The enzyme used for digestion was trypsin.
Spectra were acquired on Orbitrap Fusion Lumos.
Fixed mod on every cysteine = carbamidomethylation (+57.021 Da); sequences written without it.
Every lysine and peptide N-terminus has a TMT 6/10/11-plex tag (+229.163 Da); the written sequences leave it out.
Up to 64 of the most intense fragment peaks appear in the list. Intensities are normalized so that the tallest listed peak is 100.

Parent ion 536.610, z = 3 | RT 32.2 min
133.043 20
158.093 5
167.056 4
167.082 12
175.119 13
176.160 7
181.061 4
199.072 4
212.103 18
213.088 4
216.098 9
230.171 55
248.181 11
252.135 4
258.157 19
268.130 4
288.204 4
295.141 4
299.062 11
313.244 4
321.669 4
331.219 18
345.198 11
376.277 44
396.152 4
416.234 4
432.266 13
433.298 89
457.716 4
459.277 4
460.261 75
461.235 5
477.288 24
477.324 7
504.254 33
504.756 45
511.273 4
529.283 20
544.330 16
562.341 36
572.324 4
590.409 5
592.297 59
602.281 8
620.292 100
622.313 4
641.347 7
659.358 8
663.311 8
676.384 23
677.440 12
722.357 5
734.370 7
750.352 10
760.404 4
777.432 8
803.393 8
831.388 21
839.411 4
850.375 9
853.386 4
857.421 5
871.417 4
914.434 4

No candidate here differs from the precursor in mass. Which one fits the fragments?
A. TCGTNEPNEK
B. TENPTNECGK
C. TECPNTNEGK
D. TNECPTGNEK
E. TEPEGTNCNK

Option C. Looking at matched b and y ions, we get 2 for A, 5 for B, 9 for C, 5 for D and 3 for E.

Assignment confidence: confident, 99%
Marked peaks: 133.043 immonium C(cam); 212.103 int PN; 216.098 int NT; 230.171 tag ion; 331.219 b1; 376.277 y1; 432.266 a2; 433.298 y2; 460.261 b2; 544.330 y3-H2O; 562.341 y3; 592.297 a3; 602.281 b3-H2O; 620.292 b3; 659.358 y4-NH3; 676.384 y4; 760.404 y5-NH3; 777.432 y5; 803.393 a5; 831.388 b5; 914.434 b6-H2O